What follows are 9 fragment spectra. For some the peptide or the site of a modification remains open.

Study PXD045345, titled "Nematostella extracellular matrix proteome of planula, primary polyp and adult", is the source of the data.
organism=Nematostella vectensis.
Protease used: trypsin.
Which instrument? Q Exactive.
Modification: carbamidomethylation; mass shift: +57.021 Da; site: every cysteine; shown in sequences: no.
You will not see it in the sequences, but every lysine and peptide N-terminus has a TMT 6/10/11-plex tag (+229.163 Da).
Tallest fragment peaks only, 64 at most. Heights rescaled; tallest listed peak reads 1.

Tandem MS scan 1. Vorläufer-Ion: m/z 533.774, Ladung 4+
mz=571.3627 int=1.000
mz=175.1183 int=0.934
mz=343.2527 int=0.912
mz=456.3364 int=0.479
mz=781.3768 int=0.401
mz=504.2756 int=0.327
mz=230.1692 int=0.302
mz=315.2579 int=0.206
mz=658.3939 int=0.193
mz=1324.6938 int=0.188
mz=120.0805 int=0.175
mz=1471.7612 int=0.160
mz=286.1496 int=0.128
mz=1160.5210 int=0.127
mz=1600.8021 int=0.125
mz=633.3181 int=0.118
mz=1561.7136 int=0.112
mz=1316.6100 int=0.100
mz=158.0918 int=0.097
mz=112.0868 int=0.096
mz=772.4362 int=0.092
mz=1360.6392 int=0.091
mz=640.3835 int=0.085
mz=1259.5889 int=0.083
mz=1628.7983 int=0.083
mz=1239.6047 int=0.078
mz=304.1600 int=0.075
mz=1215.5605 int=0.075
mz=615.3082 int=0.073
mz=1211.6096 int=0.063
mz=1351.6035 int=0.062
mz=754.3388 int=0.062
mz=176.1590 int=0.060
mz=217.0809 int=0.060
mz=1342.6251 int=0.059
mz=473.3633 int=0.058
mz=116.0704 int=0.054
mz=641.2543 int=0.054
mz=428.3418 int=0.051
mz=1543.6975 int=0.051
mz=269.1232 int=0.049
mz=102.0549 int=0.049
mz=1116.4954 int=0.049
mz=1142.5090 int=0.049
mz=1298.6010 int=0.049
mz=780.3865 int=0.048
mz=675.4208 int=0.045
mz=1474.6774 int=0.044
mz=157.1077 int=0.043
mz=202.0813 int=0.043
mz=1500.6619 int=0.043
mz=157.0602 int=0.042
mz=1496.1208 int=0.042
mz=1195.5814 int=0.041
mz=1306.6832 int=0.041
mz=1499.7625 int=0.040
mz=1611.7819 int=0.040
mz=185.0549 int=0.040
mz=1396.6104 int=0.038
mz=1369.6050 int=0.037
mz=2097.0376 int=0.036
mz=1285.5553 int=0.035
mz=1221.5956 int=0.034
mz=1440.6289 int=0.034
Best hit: no peptide assigned

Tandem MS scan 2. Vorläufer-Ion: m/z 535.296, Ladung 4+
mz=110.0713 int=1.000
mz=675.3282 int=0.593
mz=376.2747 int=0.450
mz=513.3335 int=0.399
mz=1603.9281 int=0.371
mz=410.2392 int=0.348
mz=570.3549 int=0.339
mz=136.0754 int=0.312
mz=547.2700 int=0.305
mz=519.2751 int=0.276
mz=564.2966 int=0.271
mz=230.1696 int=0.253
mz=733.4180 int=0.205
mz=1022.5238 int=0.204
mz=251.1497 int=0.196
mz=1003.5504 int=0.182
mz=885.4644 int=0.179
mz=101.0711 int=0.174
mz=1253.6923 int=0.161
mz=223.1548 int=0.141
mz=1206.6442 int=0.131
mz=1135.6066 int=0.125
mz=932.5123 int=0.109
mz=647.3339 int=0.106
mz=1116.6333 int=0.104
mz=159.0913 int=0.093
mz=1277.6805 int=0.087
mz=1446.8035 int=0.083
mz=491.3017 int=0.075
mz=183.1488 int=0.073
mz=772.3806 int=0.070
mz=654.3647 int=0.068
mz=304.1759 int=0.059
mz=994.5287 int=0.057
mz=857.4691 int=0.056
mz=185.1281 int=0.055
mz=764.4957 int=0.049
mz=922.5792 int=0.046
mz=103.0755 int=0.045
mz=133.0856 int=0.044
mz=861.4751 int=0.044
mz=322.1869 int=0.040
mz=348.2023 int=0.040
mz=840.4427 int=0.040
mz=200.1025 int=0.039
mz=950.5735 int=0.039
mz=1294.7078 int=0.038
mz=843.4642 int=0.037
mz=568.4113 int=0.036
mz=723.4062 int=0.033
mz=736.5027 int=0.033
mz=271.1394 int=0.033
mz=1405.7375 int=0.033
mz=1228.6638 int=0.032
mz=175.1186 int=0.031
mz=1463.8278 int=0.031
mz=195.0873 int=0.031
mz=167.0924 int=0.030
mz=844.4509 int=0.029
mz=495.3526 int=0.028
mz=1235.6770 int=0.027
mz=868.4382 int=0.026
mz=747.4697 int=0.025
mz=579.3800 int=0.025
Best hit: N(-nh3)GYQPLHLAAQYGHK (45%) or NGYQ(-nh3)PLHLAAQYGHK (25%)
Fragment ions under the best match: 110.0713 is Imm-H | 675.3282 is b4 | 376.2747 is y1 | 513.3335 is y2 | 570.3549 is y3 | 136.0754 is Imm-Y | 547.2700 is b3 | 519.2751 is a3 | 230.1696 is tag ion | 733.4180 is y4 | 1022.5238 is b7 | 251.1497 is int(LH) | 1003.5504 is y7 | 885.4644 is b6 | 101.0711 is Imm-Q | 1253.6923 is y9 | 223.1548 is int(LH-CO) | 1206.6442 is b9 | 1135.6066 is b8 | 932.5123 is y6 | 647.3339 is a4 | 1116.6333 is y8 | 1277.6805 is b10 | 1446.8035 is y11-NH3 | 772.3806 is b5 | 994.5287 is a7 | 857.4691 is a6 | 185.1281 is int(LA) | 861.4751 is y5 | 322.1869 is int(HLA) | 348.2023 is int(PLH) | 200.1025 is int(AQ) | 271.1394 is int(AAQ) | 1405.7375 is b11 | 1463.8278 is y11 | 195.0873 is int(GH) | 167.0924 is int(GH-CO) | 844.4509 is y5-NH3 | 868.4382 is b6-NH3

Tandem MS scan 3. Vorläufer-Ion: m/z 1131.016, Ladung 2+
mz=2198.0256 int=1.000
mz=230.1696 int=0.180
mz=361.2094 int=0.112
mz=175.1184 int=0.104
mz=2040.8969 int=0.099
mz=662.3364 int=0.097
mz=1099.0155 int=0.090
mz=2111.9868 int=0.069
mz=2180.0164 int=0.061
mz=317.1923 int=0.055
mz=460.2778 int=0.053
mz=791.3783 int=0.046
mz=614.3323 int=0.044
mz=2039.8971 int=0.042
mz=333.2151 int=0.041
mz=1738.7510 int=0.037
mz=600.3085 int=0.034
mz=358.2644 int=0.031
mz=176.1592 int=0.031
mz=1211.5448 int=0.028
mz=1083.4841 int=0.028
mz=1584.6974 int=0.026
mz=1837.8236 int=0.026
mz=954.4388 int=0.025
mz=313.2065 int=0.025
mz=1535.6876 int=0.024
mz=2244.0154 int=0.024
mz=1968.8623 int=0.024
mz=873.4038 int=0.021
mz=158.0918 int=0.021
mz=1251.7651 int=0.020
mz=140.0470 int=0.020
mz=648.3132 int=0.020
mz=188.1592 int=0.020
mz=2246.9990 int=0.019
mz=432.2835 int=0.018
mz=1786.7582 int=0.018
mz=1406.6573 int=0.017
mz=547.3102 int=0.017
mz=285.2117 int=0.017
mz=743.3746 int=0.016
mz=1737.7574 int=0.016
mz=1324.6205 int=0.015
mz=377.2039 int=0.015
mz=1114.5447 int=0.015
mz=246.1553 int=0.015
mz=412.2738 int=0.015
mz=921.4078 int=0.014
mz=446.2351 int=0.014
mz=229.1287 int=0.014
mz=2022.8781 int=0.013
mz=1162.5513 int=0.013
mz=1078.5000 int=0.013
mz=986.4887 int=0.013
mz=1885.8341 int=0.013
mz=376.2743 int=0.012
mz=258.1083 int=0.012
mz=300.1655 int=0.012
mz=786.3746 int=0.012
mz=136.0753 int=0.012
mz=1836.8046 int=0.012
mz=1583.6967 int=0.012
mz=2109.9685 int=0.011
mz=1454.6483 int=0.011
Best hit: MVSDEYEQLSGEAM(ox)EAAR (99%)
Formula: C90[13C]4H150N23[15N]O36S2
Specificity: one end was not made by the enzyme
Fragment ions: 230.1696 is tag ion | 361.2094 is b1 | 175.1184 is y1 | 662.3364 is b4 | 1099.0155 is precursor-CH4SO(2+) | 317.1923 is y3 | 460.2778 is b2 | 791.3783 is b5 | 333.2151 is a1 | 600.3085 is y6-CH4SO | 1211.5448 is b8 | 1083.4841 is b7 | 954.4388 is b6 | 1535.6876 is y14-CH4SO | 873.4038 is y9-CH4SO | 158.0918 is y1-NH3 | 432.2835 is a2 | 1406.6573 is y13-CH4SO | 547.3102 is b3 | 1737.7574 is y16-CH4SO | 1324.6205 is b9 | 1114.5447 is y11-CH4SO | 246.1553 is y2 | 446.2351 is y4 | 229.1287 is y2-NH3 | 986.4887 is y10-CH4SO | 258.1083 is int(GEA) | 300.1655 is y3-NH3 | 786.3746 is y8-CH4SO | 136.0753 is Imm-Y

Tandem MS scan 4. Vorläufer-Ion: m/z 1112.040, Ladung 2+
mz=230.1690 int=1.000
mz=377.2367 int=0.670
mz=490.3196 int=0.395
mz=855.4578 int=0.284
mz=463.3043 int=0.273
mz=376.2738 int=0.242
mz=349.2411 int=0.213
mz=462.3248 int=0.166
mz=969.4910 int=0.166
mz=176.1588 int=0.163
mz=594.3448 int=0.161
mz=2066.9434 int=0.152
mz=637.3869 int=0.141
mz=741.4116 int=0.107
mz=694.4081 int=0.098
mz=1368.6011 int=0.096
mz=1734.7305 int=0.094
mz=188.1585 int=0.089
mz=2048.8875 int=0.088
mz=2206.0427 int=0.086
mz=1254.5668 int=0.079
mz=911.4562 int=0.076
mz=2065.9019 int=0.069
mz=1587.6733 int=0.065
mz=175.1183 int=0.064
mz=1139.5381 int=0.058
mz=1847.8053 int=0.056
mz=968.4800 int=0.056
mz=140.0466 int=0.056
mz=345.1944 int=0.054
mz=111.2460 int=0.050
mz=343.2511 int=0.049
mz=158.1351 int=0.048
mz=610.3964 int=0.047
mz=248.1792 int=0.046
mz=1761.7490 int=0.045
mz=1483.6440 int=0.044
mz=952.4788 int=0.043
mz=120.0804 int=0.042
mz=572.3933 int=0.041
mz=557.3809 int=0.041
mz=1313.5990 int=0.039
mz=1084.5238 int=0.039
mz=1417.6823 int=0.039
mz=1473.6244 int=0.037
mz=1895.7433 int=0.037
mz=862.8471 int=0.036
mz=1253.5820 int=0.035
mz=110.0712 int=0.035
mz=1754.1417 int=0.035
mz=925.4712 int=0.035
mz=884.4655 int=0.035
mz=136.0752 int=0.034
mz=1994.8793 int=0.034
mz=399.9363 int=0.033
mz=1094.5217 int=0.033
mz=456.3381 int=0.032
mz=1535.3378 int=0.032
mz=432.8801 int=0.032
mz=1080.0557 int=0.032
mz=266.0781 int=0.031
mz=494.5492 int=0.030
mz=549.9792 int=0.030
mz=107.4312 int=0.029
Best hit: FIFGGCGGNN(deam)NNFMSK (95%)
Formula: C92[13C]8H149N23[15N]2O28S2
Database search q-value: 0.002
Fragment ions: 230.1690 is tag ion | 377.2367 is b1 | 490.3196 is b2 | 855.4578 is y5 | 463.3043 is y2 | 376.2738 is y1 | 349.2411 is a1 | 462.3248 is a2 | 969.4910 is y6 | 594.3448 is y3 | 637.3869 is b3 | 741.4116 is y4 | 694.4081 is b4 | 1368.6011 is b11 | 1254.5668 is b10 | 911.4562 is b6 | 1139.5381 is b9 | 1847.8053 is b15 | 968.4800 is b7 | 952.4788 is y6-NH3 | 120.0804 is Imm-F | 1084.5238 is y7

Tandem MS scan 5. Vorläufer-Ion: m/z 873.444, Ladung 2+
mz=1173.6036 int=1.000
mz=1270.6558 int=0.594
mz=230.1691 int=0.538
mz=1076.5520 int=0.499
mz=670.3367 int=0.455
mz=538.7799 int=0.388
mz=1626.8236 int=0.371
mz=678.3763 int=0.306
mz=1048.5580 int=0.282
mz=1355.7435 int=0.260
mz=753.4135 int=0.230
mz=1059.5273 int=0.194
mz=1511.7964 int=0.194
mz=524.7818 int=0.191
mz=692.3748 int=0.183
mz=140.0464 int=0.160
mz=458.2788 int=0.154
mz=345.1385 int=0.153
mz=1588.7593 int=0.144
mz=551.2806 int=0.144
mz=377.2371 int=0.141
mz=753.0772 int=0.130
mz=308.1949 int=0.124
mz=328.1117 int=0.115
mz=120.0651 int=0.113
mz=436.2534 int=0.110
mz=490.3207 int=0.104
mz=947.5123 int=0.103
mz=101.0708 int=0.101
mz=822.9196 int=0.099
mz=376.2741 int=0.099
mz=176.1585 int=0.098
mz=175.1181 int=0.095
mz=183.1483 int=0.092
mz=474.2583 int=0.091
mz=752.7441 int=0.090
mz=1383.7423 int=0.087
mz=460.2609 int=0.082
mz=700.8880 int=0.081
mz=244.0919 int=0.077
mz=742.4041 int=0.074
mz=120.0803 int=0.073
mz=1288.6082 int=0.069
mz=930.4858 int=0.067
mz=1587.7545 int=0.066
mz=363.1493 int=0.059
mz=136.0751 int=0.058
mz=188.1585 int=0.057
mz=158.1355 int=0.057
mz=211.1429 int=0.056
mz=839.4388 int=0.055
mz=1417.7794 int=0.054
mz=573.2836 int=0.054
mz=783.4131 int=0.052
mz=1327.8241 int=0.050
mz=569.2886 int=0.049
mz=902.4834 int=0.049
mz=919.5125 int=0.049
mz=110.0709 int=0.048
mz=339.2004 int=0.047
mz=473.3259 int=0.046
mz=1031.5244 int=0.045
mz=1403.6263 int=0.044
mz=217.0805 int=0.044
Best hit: IDREGFEPPIQDT (99%)
Formula: C74[13C]4H121N18[15N]O26
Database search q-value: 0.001
Specificity: one end was not made by the enzyme
Fragment ions: 1173.6036 is b8 | 1270.6558 is b9 | 230.1691 is tag ion | 1076.5520 is b7 | 670.3367 is y6 | 538.7799 is b7(2+) | 1626.8236 is b12 | 1048.5580 is a7 | 1355.7435 is a10 | 1059.5273 is b7-NH3 | 1511.7964 is b11 | 692.3748 is b10(2+) | 458.2788 is b2 | 345.1385 is y3-H2O | 551.2806 is int(PPIQD) | 308.1949 is int(PPI) | 120.0651 is y1 | 436.2534 is int(PPIQ) | 947.5123 is b6 | 101.0708 is Imm-Q | 183.1483 is int(PI-CO) | 474.2583 is b6(2+) | 1383.7423 is b10 | 244.0919 is int(QD) | 120.0803 is Imm-F | 1288.6082 is y11 | 930.4858 is b6-NH3 | 363.1493 is y3 | 211.1429 is int(PI) | 573.2836 is y5 | 783.4131 is b5-NH3 | 919.5125 is a6 | 339.2004 is int(PIQ) | 1403.6263 is y12 | 217.0805 is y2-H2O

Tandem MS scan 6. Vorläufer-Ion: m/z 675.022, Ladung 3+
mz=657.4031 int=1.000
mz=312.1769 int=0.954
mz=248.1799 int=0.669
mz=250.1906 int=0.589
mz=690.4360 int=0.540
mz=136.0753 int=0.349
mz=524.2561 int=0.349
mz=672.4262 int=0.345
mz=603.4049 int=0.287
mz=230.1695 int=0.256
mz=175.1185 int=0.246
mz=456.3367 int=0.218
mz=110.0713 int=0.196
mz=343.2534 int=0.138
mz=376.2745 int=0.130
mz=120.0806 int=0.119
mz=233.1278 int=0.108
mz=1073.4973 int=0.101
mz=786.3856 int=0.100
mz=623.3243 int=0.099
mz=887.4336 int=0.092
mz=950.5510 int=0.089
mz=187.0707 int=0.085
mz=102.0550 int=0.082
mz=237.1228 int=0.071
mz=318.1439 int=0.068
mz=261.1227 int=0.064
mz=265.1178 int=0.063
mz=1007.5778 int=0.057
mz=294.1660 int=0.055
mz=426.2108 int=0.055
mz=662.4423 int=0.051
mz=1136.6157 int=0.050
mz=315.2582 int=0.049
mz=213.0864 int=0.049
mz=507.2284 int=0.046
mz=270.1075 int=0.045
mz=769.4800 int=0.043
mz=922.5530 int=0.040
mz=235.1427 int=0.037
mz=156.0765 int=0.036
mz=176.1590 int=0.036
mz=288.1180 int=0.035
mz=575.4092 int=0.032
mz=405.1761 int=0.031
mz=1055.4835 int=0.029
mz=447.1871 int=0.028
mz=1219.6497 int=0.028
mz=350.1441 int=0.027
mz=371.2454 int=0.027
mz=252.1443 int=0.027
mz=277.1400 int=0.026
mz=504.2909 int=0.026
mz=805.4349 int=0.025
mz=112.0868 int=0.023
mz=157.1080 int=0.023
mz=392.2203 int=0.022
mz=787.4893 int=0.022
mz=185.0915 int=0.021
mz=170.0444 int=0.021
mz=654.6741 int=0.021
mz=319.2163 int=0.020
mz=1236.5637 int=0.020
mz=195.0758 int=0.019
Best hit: LLFSPYGQ(deam)TYVPDHR (99%)
Formula: C92[13C]4H140N21[15N]O26
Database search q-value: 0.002
Fragment ions: 312.1769 is y2 | 690.4360 is b4 | 136.0753 is Imm-Y | 524.2561 is y4 | 672.4262 is b4-H2O | 603.4049 is b3 | 230.1695 is tag ion | 175.1185 is y1 | 456.3367 is b2 | 110.0713 is Imm-H | 343.2534 is b1 | 120.0806 is Imm-F | 233.1278 is int(PY-CO) | 1073.4973 is y9 | 786.3856 is y6 | 623.3243 is y5 | 887.4336 is y7 | 950.5510 is b6 | 187.0707 is int(GQ(deam)) | 237.1228 is int(TY-CO) | 318.1439 is int(PYG) | 261.1227 is int(PY) | 265.1178 is int(TY) | 1007.5778 is b7 | 294.1660 is y2-H2O | 662.4423 is a4 | 1136.6157 is b8 | 315.2582 is a1 | 213.0864 is int(PD) | 507.2284 is y4-NH3 | 270.1075 is int(GQ(deam)T-H2O) | 769.4800 is b5-H2O | 922.5530 is a6 | 288.1180 is int(GQ(deam)T) | 575.4092 is a3 | 405.1761 is int(SPYG) | 1055.4835 is y9-H2O | 447.1871 is int(PYGQ(deam)) | 1219.6497 is b9-H2O | 350.1441 is int(PDH) | 112.0868 is Imm-R-NH3 | 157.1080 is y1-H2O | 787.4893 is b5 | 185.0915 is int(SP) | 1236.5637 is y10

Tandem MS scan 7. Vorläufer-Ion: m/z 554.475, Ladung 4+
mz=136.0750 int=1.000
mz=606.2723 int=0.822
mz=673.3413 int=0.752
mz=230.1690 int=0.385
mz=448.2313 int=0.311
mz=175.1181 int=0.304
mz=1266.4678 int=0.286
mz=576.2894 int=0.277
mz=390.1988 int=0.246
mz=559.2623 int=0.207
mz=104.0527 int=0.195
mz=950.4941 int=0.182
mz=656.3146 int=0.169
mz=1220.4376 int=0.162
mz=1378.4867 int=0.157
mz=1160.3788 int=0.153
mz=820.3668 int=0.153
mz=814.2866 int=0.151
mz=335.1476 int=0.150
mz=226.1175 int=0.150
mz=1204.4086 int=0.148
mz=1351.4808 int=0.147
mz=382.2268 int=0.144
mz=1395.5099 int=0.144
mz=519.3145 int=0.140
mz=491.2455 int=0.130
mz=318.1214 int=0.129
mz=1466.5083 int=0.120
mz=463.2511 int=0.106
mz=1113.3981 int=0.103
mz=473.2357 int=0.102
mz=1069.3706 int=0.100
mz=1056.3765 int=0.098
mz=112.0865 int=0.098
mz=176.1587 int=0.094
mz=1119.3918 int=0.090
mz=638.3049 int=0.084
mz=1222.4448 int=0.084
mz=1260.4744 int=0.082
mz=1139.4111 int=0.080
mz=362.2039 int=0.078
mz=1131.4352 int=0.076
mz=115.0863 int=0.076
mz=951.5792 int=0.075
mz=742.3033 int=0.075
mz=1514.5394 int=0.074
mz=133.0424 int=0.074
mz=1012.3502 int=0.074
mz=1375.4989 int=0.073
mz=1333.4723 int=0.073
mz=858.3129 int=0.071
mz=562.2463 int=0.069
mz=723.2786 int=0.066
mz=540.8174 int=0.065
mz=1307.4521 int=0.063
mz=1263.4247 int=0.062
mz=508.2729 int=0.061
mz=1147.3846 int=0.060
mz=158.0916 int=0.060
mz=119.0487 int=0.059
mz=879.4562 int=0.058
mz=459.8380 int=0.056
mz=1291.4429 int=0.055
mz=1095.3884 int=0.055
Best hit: CTDVDECTMYPQLCR and a calcium ion in place of two protons (+37.947 Da), position not fixed by the fragments (90%)
Fragment ions: 136.0750 is Imm-Y | 606.2723 is b3 | 673.3413 is y5 | 230.1690 is tag ion | 448.2313 is y3 | 175.1181 is y1 | 576.2894 is y4 | 390.1988 is b1 | 559.2623 is y4-NH3 | 104.0527 is Imm-M | 656.3146 is y5-NH3 | 1378.4867 is y10-NH3 | 820.3668 is b5 | 335.1476 is y2 | 226.1175 is int(PQ) | 1395.5099 is y10 | 491.2455 is b2 | 318.1214 is y2-NH3 | 463.2511 is a2 | 473.2357 is b2-H2O | 112.0865 is Imm-R-NH3 | 1119.3918 is a7 | 362.2039 is a1 | 133.0424 is Imm-C(cam) | 1147.3846 is b7 | 158.0916 is y1-NH3

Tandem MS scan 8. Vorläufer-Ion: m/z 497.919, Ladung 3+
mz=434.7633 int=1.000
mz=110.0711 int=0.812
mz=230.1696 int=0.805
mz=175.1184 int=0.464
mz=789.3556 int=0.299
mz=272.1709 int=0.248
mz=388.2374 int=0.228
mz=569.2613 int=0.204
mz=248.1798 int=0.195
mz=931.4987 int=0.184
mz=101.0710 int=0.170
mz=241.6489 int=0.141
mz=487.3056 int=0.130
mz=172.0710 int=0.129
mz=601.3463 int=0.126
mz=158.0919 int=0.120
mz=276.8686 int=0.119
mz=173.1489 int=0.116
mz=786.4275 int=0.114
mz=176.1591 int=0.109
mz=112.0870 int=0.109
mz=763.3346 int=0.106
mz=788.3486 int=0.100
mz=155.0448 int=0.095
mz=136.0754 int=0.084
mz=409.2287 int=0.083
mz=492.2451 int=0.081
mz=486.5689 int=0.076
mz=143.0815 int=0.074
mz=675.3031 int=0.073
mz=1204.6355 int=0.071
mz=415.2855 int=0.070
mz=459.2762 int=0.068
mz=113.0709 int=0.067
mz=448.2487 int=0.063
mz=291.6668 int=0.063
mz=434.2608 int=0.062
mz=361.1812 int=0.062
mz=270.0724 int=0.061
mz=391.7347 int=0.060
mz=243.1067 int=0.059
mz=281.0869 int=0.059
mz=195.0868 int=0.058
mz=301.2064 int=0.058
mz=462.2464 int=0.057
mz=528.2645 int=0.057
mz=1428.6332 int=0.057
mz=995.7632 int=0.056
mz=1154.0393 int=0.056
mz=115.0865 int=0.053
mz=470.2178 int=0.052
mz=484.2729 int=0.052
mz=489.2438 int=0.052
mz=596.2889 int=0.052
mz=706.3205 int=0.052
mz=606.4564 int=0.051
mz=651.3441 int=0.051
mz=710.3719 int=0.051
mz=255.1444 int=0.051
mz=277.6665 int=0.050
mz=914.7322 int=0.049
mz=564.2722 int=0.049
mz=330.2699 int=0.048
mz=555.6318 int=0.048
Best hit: SAVNQGHCHPR (99%)
Formula: C58[13C]4H99N22[15N]O18S
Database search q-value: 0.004
Specificity: one end was not made by the enzyme
Fragment ions: 110.0711 is Imm-H | 230.1696 is tag ion | 175.1184 is y1 | 272.1709 is y2 | 388.2374 is b2 | 569.2613 is y4 | 101.0710 is Imm-Q | 487.3056 is b3 | 601.3463 is b4 | 158.0919 is y1-NH3 | 786.4275 is b6 | 112.0870 is Imm-R-NH3 | 763.3346 is y6 | 409.2287 is y3 | 492.2451 is precursor-NH3(3+) | 462.2464 is b7(2+) | 706.3205 is y5 | 255.1444 is y2-NH3

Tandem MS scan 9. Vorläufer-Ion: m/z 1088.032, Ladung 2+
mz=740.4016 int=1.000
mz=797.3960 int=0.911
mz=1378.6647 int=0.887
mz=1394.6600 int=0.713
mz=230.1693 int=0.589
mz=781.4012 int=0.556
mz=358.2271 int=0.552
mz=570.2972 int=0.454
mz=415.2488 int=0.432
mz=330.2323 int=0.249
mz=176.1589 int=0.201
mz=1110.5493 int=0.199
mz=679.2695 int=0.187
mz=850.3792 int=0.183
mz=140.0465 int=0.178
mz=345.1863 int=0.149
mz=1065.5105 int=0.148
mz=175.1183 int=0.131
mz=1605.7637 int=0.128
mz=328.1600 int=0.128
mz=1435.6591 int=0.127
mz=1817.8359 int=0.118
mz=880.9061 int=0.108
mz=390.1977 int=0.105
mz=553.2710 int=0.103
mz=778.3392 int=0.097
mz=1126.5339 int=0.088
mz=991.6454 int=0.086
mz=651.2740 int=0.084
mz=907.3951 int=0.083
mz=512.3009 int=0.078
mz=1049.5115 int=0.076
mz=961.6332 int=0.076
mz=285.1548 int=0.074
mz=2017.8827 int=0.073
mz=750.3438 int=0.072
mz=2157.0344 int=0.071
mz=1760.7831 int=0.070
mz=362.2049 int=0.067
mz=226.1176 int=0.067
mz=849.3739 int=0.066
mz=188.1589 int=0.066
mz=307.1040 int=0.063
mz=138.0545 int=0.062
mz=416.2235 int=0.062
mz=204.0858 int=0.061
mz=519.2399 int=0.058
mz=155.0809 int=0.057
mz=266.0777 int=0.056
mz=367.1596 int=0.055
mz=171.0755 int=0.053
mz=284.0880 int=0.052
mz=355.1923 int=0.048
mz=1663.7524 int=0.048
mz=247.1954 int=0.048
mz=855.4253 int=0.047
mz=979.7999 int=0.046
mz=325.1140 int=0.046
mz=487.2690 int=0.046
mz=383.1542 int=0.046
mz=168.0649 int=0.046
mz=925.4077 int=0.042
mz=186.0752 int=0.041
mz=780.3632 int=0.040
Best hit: QGPP(ox)GDPGNPGTDGLPGAP(ox)GR (55%) or QGPPGDP(ox)GNPGTDGLPGAP(ox)GR (15%)
Fragment ions under the best match: 740.4016 is y8 | 797.3960 is b6 | 1378.6647 is y15 | 230.1693 is tag ion | 358.2271 is b1 | 570.2972 is y6 | 415.2488 is b2 | 330.2323 is a1 | 1110.5493 is y12 | 345.1863 is y3 | 1065.5105 is b9 | 175.1183 is y1 | 1605.7637 is b15 | 328.1600 is y3-NH3 | 1435.6591 is b13 | 1817.8359 is y20 | 880.9061 is y19(2+) | 553.2710 is y6-NH3 | 512.3009 is b3 | 226.1176 is int(PGA) | 416.2235 is y4 | 155.0809 is int(GP) | 171.0755 is int(P(ox)G) | 1663.7524 is y18 | 855.4253 is y9 | 383.1542 is int(PP(ox)GD) | 780.3632 is b6-NH3